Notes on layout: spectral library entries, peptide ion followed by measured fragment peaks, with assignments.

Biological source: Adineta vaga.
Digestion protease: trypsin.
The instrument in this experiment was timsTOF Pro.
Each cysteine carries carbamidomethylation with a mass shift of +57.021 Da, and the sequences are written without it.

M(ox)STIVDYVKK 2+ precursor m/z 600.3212
247.14	4
275.21	7 <y2>
279.10	10
286.14	10
292.17	5
336.12	8 <b3>
338.18	4
347.16	4
385.21	10
390.17	5
399.26	4
403.20	11
421.21	31 <a4>
438.27	18
443.21	6
449.21	9 <b4>
450.20	5
454.23	4
461.27	18
470.24	4
486.69	4
500.24	13
501.25	7
505.28	11
506.27	6
518.26	4 <b9-H2O++>
518.79	11
519.29	13
520.28	17 <a5>
531.77	6
537.34	28 <y4>
548.27	7 <b5>
557.50	4
566.30	4
570.26	4
571.31	12
591.32	5 <precursor-H2O++>
591.81	10 <precursor-NH3++>
592.31	19
645.29	6 <b6-H2O>
652.37	54 <y5>
663.29	5 <b6>
664.30	6
722.36	4
722.84	5
729.32	6
734.37	5
744.35	5
751.44	81 <y6>
762.36	15 <b7-CH4SO>
766.39	5
777.86	16
816.49	6
836.90	4
850.37	4
864.52	18 <y7>
921.54	43
932.51	7
945.39	9
945.52	5
970.51	9
1018.56	4
1019.55	6
1036.57	100
P(correct): 98%

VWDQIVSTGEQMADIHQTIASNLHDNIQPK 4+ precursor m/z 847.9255
244.09	10 <DQ internal>
244.16	10 <y2>
258.16	9 <a2>
286.16	15 <b2>
357.18	18 <DQI internal>
401.18	17 <b3>
418.21	22
430.17	24 <WDQ internal>
446.18	7
456.24	21 <DQIV internal>
501.24	7 <a4>
529.24	53 <b4>
543.26	18 <WDQI internal>
583.30	9 <y10++>
597.31	11
610.66	9
614.33	29 <a5>
625.30	16 <b5-NH3>
642.32	60 <b5>
672.68	8
690.37	14
696.37	9 <y6-H2O>
714.38	10 <y6>
725.88	8 <y13++>
726.39	9 <y13++ isotope>
726.86	12
741.39	24 <b6>
763.36	8
802.06	7
819.65	8
820.74	17 <y22+++>
821.07	30 <y22+++ isotope>
823.16	8 <y29++++>
823.65	11
843.91	8
851.44	13 <y7>
854.42	15 <y23+++>
854.75	46
858.44	16 <y15++>
876.44	18
877.76	10
883.43	59 <y24+++>
904.77	8
909.47	9
910.79	12
916.45	44 <y25+++>
916.79	100 <y25+++ isotope>
954.15	7 <y26+++>
954.48	27
972.50	11 <y17++>
975.51	15
976.50	21
991.16	8
1008.02	19 <y18++>
1035.18	12 <y28+++>
1073.54	12 <y19++>
1074.04	20 <y19++ isotope>
1088.60	8
1137.57	8 <y20++>
1202.59	11
1230.61	19 <y22++>
1281.63	13
1324.65	18 <y24++>
1374.67	12
P(correct): 99%

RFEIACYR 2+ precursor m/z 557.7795
259.16	5
296.11	5
304.13	5
405.23	9 <a3>
416.19	4 <b3-NH3>
433.22	18 <b3>
464.16	4
481.19	5 <y3-NH3>
486.27	4
498.21	7 <y3>
501.28	5
503.76	4
512.28	7
512.77	5
518.31	10 <a4>
520.31	9
528.26	10
529.28	3 <b4-NH3>
536.76	9
545.29	7
546.30	11 <b4>
547.31	14
549.27	100 <precursor-NH3++>
549.79	4
552.22	4 <y4-NH3>
559.80	8
569.25	20 <y4>
571.30	4
573.31	5
583.31	5
589.35	9 <a5>
600.32	13 <b5-NH3>
617.34	34 <b5>
635.35	4
639.36	3
665.31	4 <y5-NH3>
669.34	5
670.33	4
682.34	22 <y5>
686.36	15
720.37	4
728.39	4
729.40	7
732.35	6
749.38	8 <a6>
760.34	9 <b6-NH3>
761.34	4
777.37	32 <b6>
778.36	5
788.38	6
789.36	3
811.38	22 <y6>
819.42	4
840.44	3
841.47	11
891.43	5
895.42	5
912.44	16 <a7>
940.43	9 <b7>
941.42	5 <y7-NH3>
958.45	31 <y7>
968.43	5
971.53	10
1055.51	11
P(correct): 99%